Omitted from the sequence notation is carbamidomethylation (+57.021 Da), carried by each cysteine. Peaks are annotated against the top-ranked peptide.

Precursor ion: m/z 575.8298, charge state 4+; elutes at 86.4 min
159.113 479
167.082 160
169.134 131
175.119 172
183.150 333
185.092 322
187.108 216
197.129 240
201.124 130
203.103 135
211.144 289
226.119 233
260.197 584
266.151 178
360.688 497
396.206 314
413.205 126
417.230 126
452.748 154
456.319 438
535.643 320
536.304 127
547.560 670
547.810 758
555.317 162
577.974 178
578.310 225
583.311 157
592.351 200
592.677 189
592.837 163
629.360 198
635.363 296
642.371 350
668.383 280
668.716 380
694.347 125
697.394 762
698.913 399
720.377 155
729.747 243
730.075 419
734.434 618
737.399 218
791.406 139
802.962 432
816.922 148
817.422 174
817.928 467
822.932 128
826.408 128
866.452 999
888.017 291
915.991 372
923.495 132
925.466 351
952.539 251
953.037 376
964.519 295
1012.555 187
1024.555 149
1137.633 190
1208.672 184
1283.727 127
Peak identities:
260.197	y2 +IK
456.319	y4 +PV
592.837	y11 2+
1283.727	y12 +V
642.371	y12 2+
698.913	y13 2+ +I
734.434	y14 2+ +A
802.962	y15 2+ +H
535.643	y15 3+
888.017	y17 2+ +GL
592.351	y17 3+
952.539	y18 2+ +E
635.363	y18 3+
668.383	y19 3+ +V
697.394	y20 3+ +S
729.747	y21 3+ +P
547.560	y21 4+
211.144	b2 +LP
583.311	b6
417.230	b8 2+ +LH
452.748	b9 2+ +A
1012.555	b20-NH3 2+
183.150	a2
555.317	a6
413.205	internal PSVE
547.810	y21 4+ 13C
668.716	y19 3+ 13C
730.075	y21 3+ 13C
953.037	y18 2+ 13C
Ranked matches: {"LPSVEGLHAIVVSDRDGVPVIK": "99%"}
Modified residues: none; Calculated monoisotopic mass: 2299.2900 Da; Error: +0.0 ppm; Matched intensity: 54%; Bond coverage: 13 of 21; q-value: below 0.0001; From protein: Ragulator complex protein LAMTOR3 (LAMTOR3, Q9UHA4); Residues: 13-34; Species: Homo sapiens; Observed mass: 2299.290 Da

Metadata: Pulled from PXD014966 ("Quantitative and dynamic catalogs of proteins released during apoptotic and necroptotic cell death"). The sample comes from Homo sapiens. Sample details: time: 7 h; method: label-free. Protease: trypsin. The data were collected using HCD fragmentation.